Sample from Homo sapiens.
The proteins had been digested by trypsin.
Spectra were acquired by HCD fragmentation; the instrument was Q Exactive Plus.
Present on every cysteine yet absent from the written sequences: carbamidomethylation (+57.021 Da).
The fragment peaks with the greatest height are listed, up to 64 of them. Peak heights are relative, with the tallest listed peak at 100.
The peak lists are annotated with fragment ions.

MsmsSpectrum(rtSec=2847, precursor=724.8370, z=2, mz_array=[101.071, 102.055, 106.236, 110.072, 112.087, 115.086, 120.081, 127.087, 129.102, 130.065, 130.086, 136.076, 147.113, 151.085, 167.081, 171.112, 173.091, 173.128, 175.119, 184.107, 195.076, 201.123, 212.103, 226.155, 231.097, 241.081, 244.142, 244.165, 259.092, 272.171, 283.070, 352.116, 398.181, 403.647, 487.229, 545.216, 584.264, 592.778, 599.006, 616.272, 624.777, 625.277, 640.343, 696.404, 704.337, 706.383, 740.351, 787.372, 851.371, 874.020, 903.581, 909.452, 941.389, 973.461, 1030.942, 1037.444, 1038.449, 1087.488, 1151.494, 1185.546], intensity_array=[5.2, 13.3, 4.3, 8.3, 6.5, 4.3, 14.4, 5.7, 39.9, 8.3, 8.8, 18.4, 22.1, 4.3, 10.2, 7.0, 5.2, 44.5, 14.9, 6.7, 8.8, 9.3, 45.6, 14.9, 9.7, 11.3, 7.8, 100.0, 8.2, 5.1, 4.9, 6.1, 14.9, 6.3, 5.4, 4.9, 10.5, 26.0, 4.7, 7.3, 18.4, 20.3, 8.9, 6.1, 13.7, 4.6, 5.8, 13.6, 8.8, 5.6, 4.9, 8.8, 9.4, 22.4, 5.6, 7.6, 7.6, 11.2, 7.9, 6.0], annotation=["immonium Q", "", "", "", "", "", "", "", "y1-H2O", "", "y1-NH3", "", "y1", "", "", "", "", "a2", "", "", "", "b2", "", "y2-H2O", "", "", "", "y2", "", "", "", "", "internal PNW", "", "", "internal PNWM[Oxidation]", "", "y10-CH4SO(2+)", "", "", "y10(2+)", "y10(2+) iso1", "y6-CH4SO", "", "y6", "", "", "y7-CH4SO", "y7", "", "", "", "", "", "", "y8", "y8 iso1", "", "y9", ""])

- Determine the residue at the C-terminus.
  K = lysine.

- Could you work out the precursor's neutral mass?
  1447.659 Da = 2 × (m/z − 1.00728).

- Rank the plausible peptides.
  {"SLPNWM[Oxidation]NM[Oxidation]AQPK": "99%"}

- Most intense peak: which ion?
  Peak m/z 244.165 -> y2: the last 2 residues (PK), charge 1+.

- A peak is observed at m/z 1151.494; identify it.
  The signal at m/z 1151.494 is annotated y9: the last 9 residues (NWMNMAQPK), charge 1+.

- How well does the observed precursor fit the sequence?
  Against the calculated m/z of 724.8367, the error is +0.4 ppm.

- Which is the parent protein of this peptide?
  Exocyst complex component 4 (EXOC4, Q96A65), residues 651 to 662.